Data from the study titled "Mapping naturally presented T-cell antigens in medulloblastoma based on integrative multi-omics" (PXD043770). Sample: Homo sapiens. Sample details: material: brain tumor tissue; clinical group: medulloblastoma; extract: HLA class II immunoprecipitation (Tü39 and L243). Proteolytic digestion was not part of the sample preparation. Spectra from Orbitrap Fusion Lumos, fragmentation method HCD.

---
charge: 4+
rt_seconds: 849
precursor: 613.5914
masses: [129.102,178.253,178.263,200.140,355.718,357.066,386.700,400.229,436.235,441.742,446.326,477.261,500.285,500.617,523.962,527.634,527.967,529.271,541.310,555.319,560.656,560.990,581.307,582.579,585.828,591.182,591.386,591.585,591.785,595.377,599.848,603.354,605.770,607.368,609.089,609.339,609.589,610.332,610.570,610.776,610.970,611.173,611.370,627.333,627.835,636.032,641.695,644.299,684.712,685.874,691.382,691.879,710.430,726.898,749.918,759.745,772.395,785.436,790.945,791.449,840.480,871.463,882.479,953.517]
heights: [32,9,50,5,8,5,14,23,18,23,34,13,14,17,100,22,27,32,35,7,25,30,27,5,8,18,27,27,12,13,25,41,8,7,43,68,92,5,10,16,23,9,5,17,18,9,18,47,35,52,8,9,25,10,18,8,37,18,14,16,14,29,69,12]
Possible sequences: {"PKRKAEGDAKGDKAKVKDEPQR": 0.99}
Theoretical neutral mass: 2450.3354 Da; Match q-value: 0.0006; From protein: Non-histone chromosomal protein HMG-17 (HMGN2, P05204); Protein's organism: Homo sapiens; Measured neutral mass: 2450.336 Da; Order not fixed by the main ion series: P1-E6, G7-D8, G11-D12, P20-Q21
Annotated peaks:
  523.962 y14 3+
  609.589 precursor-NH3 4+ M+1
  882.479 b8
  609.339 precursor-NH3 4+
  685.874 y12 2+
  644.299 y5
  609.089 precursor-H2O 4+
  603.354 b17 3+
  772.395 y6
  684.712 b19 3+
  541.310 b10 2+
  529.271 y4
  560.990 b16 3+ M+1
  871.463 y7
  527.967 b15 3+ M+1
  581.307 y16 3+
  599.848 y10 2+
  710.430 b6
  560.656 b16 3+
  400.229 y3
  441.742 b8 2+
  527.634 b15 3+
  785.436 y14 2+
  627.835 b12 2+ M+1
  641.695 b18 3+
  749.918 y13 2+
  436.235 y7 2+
  627.333 b12 2+
  791.449 b15 2+ M+1
  840.480 b16 2+
  500.285 y8 2+
  386.700 y6 2+
  790.945 b15 2+
  477.261 b9 2+
  953.517 b9
  726.898 b14 2+
  691.879 b13 2+ M+1
  691.382 b13 2+
  355.718 b6 2+
  759.745 b21 3+
  200.140 internal KA